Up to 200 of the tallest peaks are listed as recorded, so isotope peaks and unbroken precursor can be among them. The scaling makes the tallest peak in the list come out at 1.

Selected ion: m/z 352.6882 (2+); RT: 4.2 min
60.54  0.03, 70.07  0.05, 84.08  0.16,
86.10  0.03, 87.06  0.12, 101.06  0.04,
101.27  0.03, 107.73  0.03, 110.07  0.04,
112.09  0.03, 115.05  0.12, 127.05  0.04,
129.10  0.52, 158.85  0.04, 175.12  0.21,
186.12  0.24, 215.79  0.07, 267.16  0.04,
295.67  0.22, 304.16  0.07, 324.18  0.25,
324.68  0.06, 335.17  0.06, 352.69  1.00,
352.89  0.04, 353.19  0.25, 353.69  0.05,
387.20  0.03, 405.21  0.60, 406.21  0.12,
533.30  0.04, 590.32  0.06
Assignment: GGGKTER - 99%
Mods: none
Calculated mass: 703.3613 Da
Mass error: +0.8 ppm
Share of listed intensity explained: 78%
Cleavages seen: 6 of 6
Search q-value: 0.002
Source protein: Complement component C8 alpha chain (C8A, P07357)
Location: 403-409
Residues whose order the peaks leave open: none
Assigned peaks:
| m/z | ion |
|---|---|
| 175.12 | y1 |
| 304.16 | y2 |
| 405.21 | y3 |
| 533.30 | y4 |
| 267.16 | y4 2+ |
| 590.32 | y5 |
| 295.67 | y5 2+ |
| 324.18 | y6 2+ |
| 115.05 | b2 |
| 387.20 | y3-H2O |
| 87.06 | a2 |
| 352.69 | precursor 2+ |
| 186.12 | int GK |
| 84.08 | imm K-NH3 |
| 112.09 | imm R-NH3 |
| 324.68 | y6 2+ isotope |
| 353.19 | precursor 2+ isotope |
| 353.69 | precursor 2+ 2nd isotope |
| 406.21 | y3 isotope |

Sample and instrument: The analysed material came from Homo sapiens. Conditions of this sample: material: depleted plasma; time: baseline; treatment: none (pre-treatment); clinical group: axial spondyloarthritis, responder. Protein cleavage by trypsin. The data come from Q Exactive HF.